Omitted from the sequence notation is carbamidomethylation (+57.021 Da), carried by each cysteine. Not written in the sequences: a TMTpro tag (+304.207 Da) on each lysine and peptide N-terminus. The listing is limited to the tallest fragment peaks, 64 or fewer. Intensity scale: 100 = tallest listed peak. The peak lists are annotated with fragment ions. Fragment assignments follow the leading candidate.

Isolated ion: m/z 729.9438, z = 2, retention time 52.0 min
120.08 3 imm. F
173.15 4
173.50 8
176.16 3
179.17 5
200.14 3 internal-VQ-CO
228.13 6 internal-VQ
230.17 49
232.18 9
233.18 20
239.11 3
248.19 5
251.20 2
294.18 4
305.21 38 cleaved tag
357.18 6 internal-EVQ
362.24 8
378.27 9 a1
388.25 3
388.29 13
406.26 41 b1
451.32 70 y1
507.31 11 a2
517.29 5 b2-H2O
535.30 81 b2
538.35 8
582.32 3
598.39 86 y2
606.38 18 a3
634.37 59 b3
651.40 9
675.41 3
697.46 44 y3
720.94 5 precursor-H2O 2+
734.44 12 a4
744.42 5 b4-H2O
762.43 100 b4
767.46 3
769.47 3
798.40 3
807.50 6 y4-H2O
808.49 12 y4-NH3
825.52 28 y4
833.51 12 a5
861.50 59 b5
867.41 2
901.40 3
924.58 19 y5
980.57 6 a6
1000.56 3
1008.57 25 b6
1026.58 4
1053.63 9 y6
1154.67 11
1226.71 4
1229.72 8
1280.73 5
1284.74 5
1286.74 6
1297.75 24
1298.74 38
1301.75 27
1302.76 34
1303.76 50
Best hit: TEVQVFK [99%]
Explained intensity: 67%
Cleavages seen: 6 of 6
Order not fixed by the main ion series: none

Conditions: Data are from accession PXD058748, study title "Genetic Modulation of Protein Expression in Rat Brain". Sample species: Rattus norvegicus. Sample details: material: whole brain. Digestion of the proteins employed trypsin. Instrument: Orbitrap Fusion, HCD.